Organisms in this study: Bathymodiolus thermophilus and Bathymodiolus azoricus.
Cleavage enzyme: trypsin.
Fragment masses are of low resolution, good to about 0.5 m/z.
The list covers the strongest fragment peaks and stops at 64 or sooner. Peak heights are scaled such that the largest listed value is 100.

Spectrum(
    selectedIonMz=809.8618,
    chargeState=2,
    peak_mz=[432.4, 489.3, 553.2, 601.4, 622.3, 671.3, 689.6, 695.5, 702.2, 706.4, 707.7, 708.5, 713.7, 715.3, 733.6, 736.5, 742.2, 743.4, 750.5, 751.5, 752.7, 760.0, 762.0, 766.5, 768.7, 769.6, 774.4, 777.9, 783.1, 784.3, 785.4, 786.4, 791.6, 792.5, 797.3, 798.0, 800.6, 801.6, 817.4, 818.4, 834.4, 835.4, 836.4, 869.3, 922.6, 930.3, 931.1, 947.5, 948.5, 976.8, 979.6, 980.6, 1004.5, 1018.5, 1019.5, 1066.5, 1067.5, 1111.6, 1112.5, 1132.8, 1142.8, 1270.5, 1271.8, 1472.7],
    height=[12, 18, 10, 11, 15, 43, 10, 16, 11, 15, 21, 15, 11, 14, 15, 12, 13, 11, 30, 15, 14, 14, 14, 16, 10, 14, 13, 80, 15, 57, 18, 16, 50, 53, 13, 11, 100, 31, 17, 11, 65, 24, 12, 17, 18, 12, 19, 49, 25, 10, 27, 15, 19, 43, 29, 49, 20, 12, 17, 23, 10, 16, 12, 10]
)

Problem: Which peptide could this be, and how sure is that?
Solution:
- FGGSGM[+15.9949]SGGDGNFTAIK: almost certain

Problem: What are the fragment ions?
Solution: y4+ at 432.4 | b6+ at 553.2 | b7-H2O+ at 622.3 | y7-NH3+ at 733.6 | y16++ or b9-H2O+ at 736.5 | y7+ at 750.5 | y7+ M+1 at 751.5 | precursor-H2O++ at 800.6 | b10+ at 869.3 | y9+ at 922.6 | y10+ at 979.6 | y10+ M+1 at 980.6 | y11+ at 1066.5 | y11+ M+1 at 1067.5 | y13+ or b14-H2O+ at 1270.5 | b16+ at 1472.7

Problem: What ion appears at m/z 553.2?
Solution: m/z 553.2: b6+, the first 6 residues (FGGSGM), charge 1+.